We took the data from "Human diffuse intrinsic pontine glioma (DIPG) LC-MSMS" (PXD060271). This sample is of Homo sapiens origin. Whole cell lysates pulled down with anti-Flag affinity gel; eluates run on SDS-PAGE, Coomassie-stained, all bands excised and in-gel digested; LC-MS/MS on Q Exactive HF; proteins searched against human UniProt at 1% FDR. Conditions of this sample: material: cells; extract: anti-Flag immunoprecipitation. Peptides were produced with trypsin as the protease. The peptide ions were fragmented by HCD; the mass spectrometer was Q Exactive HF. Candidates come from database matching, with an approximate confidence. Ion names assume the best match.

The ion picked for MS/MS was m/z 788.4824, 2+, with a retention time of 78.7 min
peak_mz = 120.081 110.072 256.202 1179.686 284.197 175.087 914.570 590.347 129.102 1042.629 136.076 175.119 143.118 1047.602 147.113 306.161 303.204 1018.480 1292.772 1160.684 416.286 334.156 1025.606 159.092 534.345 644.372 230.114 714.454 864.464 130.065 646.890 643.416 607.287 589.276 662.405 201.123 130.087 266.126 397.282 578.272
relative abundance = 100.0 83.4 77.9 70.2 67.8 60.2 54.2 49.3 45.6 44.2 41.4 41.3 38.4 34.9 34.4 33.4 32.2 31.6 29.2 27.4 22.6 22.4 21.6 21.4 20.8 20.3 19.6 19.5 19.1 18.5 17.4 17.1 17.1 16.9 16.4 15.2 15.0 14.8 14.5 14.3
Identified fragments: 147.113 is y1 +K, 303.204 is y3 +GV, 416.286 is y4 +I, 643.416 is y7 +GGI, 714.454 is y8 +A, 914.570 is y10 +SL, 1042.629 is y11 +Q, 1179.686 is y12 +H, 590.347 is y12++, 1292.772 is y13 +I, 646.890 is y13++, 284.197 is b2 +[Carbamidomethyl]-LL, 397.282 is b3 +I, 534.345 is b4 +H, 662.405 is b5 +Q, 1047.602 is b10, 1160.684 is b11 +I, 129.102 is y1-H2O, 130.087 is y1-NH3, 1025.606 is y11-NH3, 143.118 is a1, 256.202 is a2, 201.123 is internal SL, 266.126 is internal HQ, 110.072 is H immonium
Peptide candidates: {"[Carbamidomethyl]-LLIHQSLAGGIIGVK": "60%"}
Measured neutral mass: 1574.950 Da